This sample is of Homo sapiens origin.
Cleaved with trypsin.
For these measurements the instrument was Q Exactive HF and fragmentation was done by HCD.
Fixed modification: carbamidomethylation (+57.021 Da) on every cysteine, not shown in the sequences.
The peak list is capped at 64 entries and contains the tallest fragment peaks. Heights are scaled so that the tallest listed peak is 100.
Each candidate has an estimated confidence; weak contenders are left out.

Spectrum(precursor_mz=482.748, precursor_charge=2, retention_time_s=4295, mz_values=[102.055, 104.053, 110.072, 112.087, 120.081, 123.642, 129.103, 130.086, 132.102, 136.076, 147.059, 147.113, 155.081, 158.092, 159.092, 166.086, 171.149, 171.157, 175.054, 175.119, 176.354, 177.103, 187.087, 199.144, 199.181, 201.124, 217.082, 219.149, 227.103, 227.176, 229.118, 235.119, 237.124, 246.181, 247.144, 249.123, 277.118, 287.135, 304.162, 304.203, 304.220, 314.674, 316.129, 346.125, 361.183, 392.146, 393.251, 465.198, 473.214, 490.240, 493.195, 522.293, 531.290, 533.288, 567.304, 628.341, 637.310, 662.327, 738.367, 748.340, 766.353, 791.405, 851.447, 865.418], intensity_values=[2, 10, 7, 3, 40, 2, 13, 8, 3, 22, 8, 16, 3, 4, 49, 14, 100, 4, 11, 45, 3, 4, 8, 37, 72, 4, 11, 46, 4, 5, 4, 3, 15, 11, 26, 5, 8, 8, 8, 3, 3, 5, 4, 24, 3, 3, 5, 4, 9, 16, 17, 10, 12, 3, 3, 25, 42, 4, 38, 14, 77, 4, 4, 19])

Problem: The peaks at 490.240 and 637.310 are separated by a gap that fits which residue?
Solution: Delta = 147.070; match: phenylalanine (F) (residue mass 147.068).

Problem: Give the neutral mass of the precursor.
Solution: 963.481 Da, from (m/z − 1.00728) × 2.

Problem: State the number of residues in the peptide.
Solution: The peptide has 7 residues.

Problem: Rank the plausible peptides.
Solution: VVEFWER
Match probability: 0.99

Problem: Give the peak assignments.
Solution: 102.06 [E immonium] | 112.09 [R-17 immonium] | 120.08 [F immonium] | 158.09 [y1-17] | 159.09 [W immonium] | 171.15 [a2] | 175.12 [y1] | 199.14 [b2] | 201.12 [internal-VE-28] | 229.12 [internal-VE] | 249.12 [internal-EF-28] | 277.12 [internal-EF] | 287.14 [y2-17] | 304.16 [y2] | 316.13 [internal-WE] | 473.21 [y3-17] | 490.24 [y3] | 637.31 [y4] | 748.34 [y5-18] | 766.35 [y5] | 865.42 [y6]

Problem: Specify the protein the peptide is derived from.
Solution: Sodium- and chloride-dependent GABA transporter 1 (SLC6A1, P30531), residues 189 to 195.

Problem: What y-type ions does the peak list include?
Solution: y1, y2, y3, y4, y5 and y6.

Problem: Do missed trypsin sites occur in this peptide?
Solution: No missed cleavages.